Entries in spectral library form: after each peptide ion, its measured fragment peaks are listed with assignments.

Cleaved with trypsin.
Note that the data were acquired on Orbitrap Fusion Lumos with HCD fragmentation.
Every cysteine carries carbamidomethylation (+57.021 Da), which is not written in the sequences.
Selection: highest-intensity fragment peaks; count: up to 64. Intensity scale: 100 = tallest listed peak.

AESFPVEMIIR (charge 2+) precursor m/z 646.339
102.06 ... 4 imm(E) / 110.07 ... 6 / 120.08 ... 20 imm(F) /
129.10 ... 9 / 130.09 ... 3 / 136.08 ... 9 /
147.11 ... 4 / 155.08 ... 6 / 157.13 ... 2 /
169.13 ... 7 internal PV-CO / 173.09 ... 27 a(2) / 173.13 ... 4 /
175.12 ... 7 y(1) / 183.15 ... 6 / 184.11 ... 5 /
185.17 ... 3 / 187.14 ... 3 / 197.13 ... 5 internal PV /
199.18 ... 3 / 200.14 ... 3 / 201.09 ... 34 b(2) /
201.12 ... 4 / 207.11 ... 14 internal SF-CO / 211.14 ... 3 /
215.14 ... 3 / 230.11 ... 4 / 235.11 ... 3 internal SF /
257.13 ... 3 / 270.11 ... 31 b(3)-H2O / 288.12 ... 27 b(3) /
288.20 ... 4 y(2) / 374.24 ... 3 / 389.18 ... 12 /
402.21 ... 3 / 407.19 ... 5 / 411.21 ... 4 /
417.18 ... 9 b(4)-H2O / 429.25 ... 32 y(7)^2 / 430.72 ... 3 /
442.27 ... 7 / 452.73 ... 3 / 465.73 ... 4 /
502.79 ... 6 y(8)^2 / 532.33 ... 6 y(4) / 568.65 ... 4 /
568.99 ... 4 / 569.32 ... 3 / 579.79 ... 7 /
600.41 ... 3 / 607.29 ... 4 / 639.35 ... 2 /
661.37 ... 8 y(5) / 661.41 ... 5 / 688.37 ... 3 /
720.37 ... 2 / 747.40 ... 6 / 760.44 ... 8 y(6) /
803.95 ... 4 / 852.47 ... 11 / 857.49 ... 100 y(7) /
883.53 ... 13 / 984.57 ... 6 / 1004.56 ... 6 y(8) /
1091.59 ... 15 y(9)
How sure: firm

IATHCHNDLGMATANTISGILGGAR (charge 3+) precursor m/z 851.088
120.08 ... 8 / 129.10 ... 12 / 136.08 ... 12 /
175.12 ... 10 y(1) / 185.13 ... 5 b(2) / 207.11 ... 6 /
216.10 ... 6 internal NT / 223.11 ... 8 / 235.11 ... 5 /
284.12 ... 5 / 287.14 ... 5 internal TAN / 360.20 ... 20 y(4) /
473.28 ... 19 y(5) / 475.20 ... 12 b(8)^2 / 517.75 ... 7 /
531.74 ... 10 b(9)^2 / 560.26 ... 56 b(10)^2 / 586.37 ... 6 y(6) /
587.78 ... 8 / 611.78 ... 7 / 625.78 ... 28 b(11)^2 /
643.39 ... 38 y(7) / 661.29 ... 39 b(12)^2 / 689.81 ... 6 /
702.81 ... 41 b(13)-H2O^2 / 711.82 ... 20 b(13)^2 / 726.84 ... 24 /
730.42 ... 100 y(8) / 738.33 ... 18 b(14)-H2O^2 / 738.83 ... 19 b(14)-H2O^2 isotope /
747.34 ... 10 b(14)^2 / 804.36 ... 18 b(15)^2 / 833.38 ... 7 /
839.41 ... 7 / 843.51 ... 45 y(9) / 845.09 ... 9 precursor-H2O^3 /
845.88 ... 28 b(16)-H2O^2 / 853.12 ... 15 / 853.46 ... 32 /
854.88 ... 19 b(16)^2 / 902.42 ... 7 b(17)-H2O^2 / 913.55 ... 17 /
915.46 ... 5 / 944.56 ... 30 y(10) / 949.40 ... 9 b(8) /
955.44 ... 5 / 1022.49 ... 9 / 1040.59 ... 6 y(11)-H2O /
1041.58 ... 11 y(11)-NH3 / 1058.60 ... 49 y(11) / 1062.48 ... 12 b(9) /
1112.61 ... 7 y(12)-NH3 / 1119.50 ... 10 b(10) / 1127.68 ... 7 /
1129.64 ... 26 y(12) / 1158.60 ... 6 / 1169.56 ... 6 /
1213.66 ... 6 y(13)-NH3 / 1214.66 ... 6 y(13)-NH3 isotope / 1230.68 ... 21 y(13) /
1250.55 ... 10 b(11) / 1301.72 ... 9 y(14) / 1321.58 ... 10 b(12) /
1349.65 ... 5
How sure: firm